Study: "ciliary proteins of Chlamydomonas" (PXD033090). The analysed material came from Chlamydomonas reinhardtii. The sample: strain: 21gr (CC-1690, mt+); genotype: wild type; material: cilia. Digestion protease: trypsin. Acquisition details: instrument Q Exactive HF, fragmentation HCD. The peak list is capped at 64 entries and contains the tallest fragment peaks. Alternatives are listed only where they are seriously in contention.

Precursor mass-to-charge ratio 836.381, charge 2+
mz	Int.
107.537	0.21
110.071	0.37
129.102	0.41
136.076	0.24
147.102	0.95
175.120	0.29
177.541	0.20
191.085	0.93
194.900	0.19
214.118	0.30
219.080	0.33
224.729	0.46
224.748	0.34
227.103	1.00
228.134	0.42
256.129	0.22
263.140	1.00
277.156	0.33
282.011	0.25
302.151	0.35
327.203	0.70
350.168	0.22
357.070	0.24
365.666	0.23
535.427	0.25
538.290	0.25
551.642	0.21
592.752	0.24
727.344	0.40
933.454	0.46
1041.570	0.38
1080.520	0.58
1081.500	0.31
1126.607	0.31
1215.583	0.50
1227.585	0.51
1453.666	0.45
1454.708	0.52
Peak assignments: 191.09 -> a2, 1080.52 -> y9, 1227.59 -> y10, 933.45 -> y8, 1453.67 -> y12, 727.34 -> y12²⁺, 110.07 -> immonium H, 219.08 -> b2, 175.12 -> y1
Sequence: M[+15.9949]APEFFTQFGTSHR
Match probability: 90%
Chemical formula: C75H106N20O22S | Theoretical neutral mass: 1670.7511 Da | Explained intensity: 28% | Cleavages seen: 5 of 13 | Taxon: Chlamydomonas reinhardtii | Observed mass: 1670.747 Da